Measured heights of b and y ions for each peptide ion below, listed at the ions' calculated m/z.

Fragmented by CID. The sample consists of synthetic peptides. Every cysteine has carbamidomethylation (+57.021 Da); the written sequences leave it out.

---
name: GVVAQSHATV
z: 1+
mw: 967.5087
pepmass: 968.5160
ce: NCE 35
ions:
  327.2027: 10  # b4
  427.2299: 60  # y4
  514.2620: 80  # y5
  542.2933: 10  # b6
  642.3206: 40  # y6
  679.3522: 230  # b7
  713.3577: 110  # y7
  750.3893: 999  # b8
  812.4261: 90  # y8
  851.4370: 589  # b9
  911.4945: 10  # y9

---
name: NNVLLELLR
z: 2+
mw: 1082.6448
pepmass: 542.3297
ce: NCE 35
ions:
  175.1190: 40  # y1
  229.0931: 260  # b2
  288.2030: 120  # y2
  328.1616: 569  # b3
  401.2871: 100  # y3
  441.2456: 160  # b4
  485.3082: 20  # y8^2
  530.3297: 250  # y4
  554.3297: 70  # b5
  643.4138: 440  # y5
  683.3723: 40  # b6
  756.4978: 999  # y6
  796.4564: 70  # b7
  855.5662: 300  # y7
  909.5404: 60  # b8

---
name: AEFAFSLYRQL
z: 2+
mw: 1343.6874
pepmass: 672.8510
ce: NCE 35
ions:
  201.0870: 20  # b2
  260.1605: 120  # y2
  348.1554: 120  # b3
  416.2616: 390  # y3
  419.1925: 150  # b4
  463.7584: 10  # y7^2
  543.2744: 250  # b9^2
  566.2609: 290  # b5
  572.8111: 250  # y9^2
  579.3250: 699  # y4
  607.3036: 999  # b10^2
  637.3324: 20  # y10^2
  653.2930: 110  # b6
  692.4090: 240  # y5
  766.3770: 240  # b7
  779.4410: 589  # y6
  926.5094: 300  # y7
  929.4404: 210  # b8
  997.5466: 120  # y8
  1085.5415: 659  # b9
  1144.6150: 80  # y9
  1213.6000: 70  # b10

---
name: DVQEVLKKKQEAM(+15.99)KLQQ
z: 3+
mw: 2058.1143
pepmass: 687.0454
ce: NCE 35
ions:
  215.1026: 59  # b2
  343.1612: 118  # b3
  472.2038: 353  # b4
  516.3140: 118  # y4
  534.8242: 470  # b9^2
  560.2950: 294  # y9^2
  571.2722: 294  # b5
  598.8535: 294  # b10^2
  624.3425: 411  # y10^2
  663.3494: 470  # y5
  698.8934: 118  # b12^2
  734.3865: 176  # y6
  744.9319: 529  # y12^2
  772.4111: 118  # b13^2
  794.4662: 764  # y13^2
  836.4586: 176  # b14^2
  858.9875: 999  # y14^2
  863.4291: 176  # y7
  893.0005: 294  # b15^2
  923.0168: 588  # y15^2
  940.5462: 235  # b8
  957.0298: 940  # b16^2
  991.4877: 118  # y8
  1068.6411: 118  # b9

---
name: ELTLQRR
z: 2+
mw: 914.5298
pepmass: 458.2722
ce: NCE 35
ions:
  175.1190: 220  # y1
  243.1339: 50  # b2
  331.2201: 30  # y2
  337.2088: 90  # y5^2
  344.1816: 40  # b3
  371.2163: 20  # b6^2
  393.7509: 999  # y6^2
  572.3627: 20  # y4
  585.3243: 10  # b5
  673.4104: 40  # y5
  741.4254: 260  # b6

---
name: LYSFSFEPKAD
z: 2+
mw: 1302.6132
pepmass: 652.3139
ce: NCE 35
ions:
  205.0819: 80  # y2
  277.1547: 210  # b2
  333.1768: 40  # y3
  364.1867: 110  # b3
  430.2296: 759  # y4
  470.7242: 20  # y8^2
  511.2551: 40  # b4
  514.2402: 80  # y9^2
  550.2766: 130  # b9^2
  559.2722: 280  # y5
  585.7951: 260  # b10^2
  595.7719: 70  # y10^2
  598.2871: 90  # b5
  706.3406: 390  # y6
  745.3555: 100  # b6
  793.3727: 480  # y7
  874.3981: 400  # b7
  940.4411: 260  # y8
  971.4509: 40  # b8
  1027.4731: 999  # y9
  1099.5459: 290  # b9
  1170.5830: 20  # b10
  1190.5364: 40  # y10

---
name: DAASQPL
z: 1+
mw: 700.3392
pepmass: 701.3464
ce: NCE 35
ions:
  229.1547: 30  # y2
  258.1085: 140  # b3
  345.1405: 130  # b4
  357.2133: 30  # y3
  444.2453: 30  # y4
  473.1991: 999  # b5
  515.2824: 30  # y5
  570.2518: 50  # b6
  586.3195: 20  # y6

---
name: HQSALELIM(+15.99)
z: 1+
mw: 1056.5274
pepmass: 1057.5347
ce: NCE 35
ions:
  424.1939: 20  # b4
  537.2780: 80  # b5
  666.3206: 200  # b6
  705.3851: 10  # y6
  779.4046: 490  # b7
  792.4172: 40  # y7
  892.4887: 999  # b8
  920.4758: 40  # y8

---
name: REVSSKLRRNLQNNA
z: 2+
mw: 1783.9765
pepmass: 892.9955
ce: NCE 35
ions:
  385.2194: 31  # b3
  472.2514: 62  # b4
  556.8360: 62  # b9^2
  613.8574: 62  # y10^2
  673.3264: 62  # y6
  734.4288: 94  # b12^2
  750.4237: 125  # y13^2
  791.4503: 125  # b13^2
  800.4625: 187  # b7
  814.9450: 437  # y14^2
  829.4275: 250  # y7
  848.4717: 999  # b14^2
  956.5636: 94  # b8
  985.5286: 31  # y8
  1226.7076: 31  # y10
  1499.8401: 31  # y13